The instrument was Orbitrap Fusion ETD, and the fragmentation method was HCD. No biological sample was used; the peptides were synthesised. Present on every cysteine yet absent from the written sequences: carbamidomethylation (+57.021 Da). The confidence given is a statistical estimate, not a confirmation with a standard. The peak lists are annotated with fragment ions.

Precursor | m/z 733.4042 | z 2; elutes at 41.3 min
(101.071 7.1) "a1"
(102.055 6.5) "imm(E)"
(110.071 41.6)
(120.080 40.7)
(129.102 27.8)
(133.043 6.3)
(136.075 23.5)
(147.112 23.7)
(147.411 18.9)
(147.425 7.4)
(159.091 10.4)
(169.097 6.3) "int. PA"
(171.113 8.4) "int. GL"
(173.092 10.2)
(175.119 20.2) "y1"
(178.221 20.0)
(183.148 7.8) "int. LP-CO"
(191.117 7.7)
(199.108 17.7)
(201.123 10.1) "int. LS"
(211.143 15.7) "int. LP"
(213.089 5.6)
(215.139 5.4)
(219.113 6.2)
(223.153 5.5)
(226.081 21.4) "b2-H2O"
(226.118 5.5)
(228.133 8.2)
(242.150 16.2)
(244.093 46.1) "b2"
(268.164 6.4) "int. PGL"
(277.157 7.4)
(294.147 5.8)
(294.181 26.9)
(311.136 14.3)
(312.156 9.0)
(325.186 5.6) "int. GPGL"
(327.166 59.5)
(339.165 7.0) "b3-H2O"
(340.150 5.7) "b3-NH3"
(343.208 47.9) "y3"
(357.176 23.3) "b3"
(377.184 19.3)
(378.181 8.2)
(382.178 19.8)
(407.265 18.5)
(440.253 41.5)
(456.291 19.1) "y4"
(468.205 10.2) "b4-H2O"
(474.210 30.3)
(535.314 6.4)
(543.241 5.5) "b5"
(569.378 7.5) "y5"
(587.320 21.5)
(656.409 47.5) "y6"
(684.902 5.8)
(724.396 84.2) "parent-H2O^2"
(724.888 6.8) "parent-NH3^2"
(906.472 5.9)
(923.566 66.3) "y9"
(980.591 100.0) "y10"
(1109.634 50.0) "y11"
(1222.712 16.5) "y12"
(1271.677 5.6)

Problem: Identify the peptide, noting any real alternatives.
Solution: QDIEGPGLSILPAR
Chance of being right: 99%

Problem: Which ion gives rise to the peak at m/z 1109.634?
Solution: Peak m/z 1109.634 -> y11: the last 11 residues (EGPGLSILPAR), charge 1+.

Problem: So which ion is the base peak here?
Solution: The ion observed at m/z 980.591 is y10. It represents the last 10 residues (GPGLSILPAR), charge 1+.